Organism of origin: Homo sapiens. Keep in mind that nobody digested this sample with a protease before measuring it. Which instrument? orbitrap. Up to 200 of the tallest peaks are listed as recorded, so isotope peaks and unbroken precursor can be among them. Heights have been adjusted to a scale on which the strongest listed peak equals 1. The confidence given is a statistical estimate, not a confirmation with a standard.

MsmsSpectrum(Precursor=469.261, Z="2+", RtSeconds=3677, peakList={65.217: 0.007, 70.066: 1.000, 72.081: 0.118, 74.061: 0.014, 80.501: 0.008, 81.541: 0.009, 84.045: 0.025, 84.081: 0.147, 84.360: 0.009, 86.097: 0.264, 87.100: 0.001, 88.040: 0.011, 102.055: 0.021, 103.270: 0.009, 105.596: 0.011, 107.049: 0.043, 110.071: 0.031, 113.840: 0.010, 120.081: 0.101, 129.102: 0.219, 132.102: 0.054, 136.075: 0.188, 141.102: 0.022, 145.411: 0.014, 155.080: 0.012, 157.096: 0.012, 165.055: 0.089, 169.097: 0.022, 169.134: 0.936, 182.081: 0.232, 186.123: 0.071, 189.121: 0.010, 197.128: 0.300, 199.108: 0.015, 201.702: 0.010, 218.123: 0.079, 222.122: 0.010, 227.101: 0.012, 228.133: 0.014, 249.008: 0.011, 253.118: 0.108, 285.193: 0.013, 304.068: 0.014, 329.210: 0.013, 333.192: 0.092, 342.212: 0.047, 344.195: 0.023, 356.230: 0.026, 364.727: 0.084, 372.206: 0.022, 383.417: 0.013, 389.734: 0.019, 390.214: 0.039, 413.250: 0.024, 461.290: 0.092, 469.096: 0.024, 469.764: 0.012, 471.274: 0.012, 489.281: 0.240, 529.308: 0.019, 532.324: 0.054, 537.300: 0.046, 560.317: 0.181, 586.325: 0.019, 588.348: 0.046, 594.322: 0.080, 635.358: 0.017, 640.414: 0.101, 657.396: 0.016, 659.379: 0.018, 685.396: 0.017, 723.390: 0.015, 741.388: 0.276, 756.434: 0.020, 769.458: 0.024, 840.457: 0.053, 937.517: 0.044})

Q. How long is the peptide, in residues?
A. It contains 9 residues.

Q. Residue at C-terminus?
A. Tyrosine [Y].

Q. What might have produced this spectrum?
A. PVFGKGVAY (prob. 0.99)

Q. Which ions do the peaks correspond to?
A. 70.066 imm(P) | 72.081 imm(V) | 84.081 imm(K-NH3) | 120.081 imm(F) | 129.102 internal GV-CO | 136.075 imm(Y) | 157.096 internal GV | 169.134 a2 | 182.081 y1 | 186.123 internal GK | 197.128 b2 | 228.133 internal GVA | 253.118 y2 | 333.192 internal FGK | 342.212 internal GKGV | 344.195 b3 | 356.230 internal KGVA | 390.214 internal FGKG | 529.308 b5 | 537.300 y5 | 586.325 b6 | 594.322 y6 | 685.396 b7 | 741.388 y7 | 756.434 b8 | 840.457 y8

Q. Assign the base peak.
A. The ion imm(P) accounts for m/z 70.066: the immonium ion of proline.

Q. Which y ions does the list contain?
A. y1, y2, y5, y6, y7 and y8.